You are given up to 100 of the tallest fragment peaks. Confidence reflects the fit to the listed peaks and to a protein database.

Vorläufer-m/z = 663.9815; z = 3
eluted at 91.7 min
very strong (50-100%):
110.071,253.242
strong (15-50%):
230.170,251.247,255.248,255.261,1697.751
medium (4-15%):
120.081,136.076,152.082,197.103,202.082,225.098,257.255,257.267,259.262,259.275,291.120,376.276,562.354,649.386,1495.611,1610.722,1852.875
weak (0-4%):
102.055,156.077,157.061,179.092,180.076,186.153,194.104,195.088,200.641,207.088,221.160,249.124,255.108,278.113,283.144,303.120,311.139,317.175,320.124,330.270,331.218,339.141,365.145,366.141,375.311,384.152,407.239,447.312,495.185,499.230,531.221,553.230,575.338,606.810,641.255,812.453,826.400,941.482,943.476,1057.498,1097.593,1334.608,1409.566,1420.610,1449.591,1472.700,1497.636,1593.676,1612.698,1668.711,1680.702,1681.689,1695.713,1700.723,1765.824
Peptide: HSNYFEDREYSWK(+229.16)
Estimated confidence: 0.99
Molecular formula: C88[13C]4H125N22[15N]O27
Cleavages seen: 9 of 12
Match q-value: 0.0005
Fragment ions: H immonium (110.071); whole tag (230.170); Y immonium (136.076); b(2) (225.098); y(1) (376.276); a(2) (197.103); y(3) (649.386); y(2) (562.354); y(12) (1852.875); F immonium (120.081); y(4) (812.453); int. SNY (365.145); b(3) (339.141); y(11) (1765.824); y(6) (1097.593); b(2)-18 (207.088); y(7)^2 (606.810); E immonium (102.055); y(10)^2 (826.400)

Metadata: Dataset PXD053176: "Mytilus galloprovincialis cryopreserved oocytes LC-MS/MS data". Sample: Mytilus galloprovincialis. Conditions of this sample: material: oocytes; multiplexed conditions: seawater control, DMSO 1.5 M, ethylene glycol 1.5 M, each cryoprotectant with flash freezing or monitored slow freezing; fraction: 3. Proteins were cut into peptides with trypsin. Data acquired on LTQ Orbitrap Elite.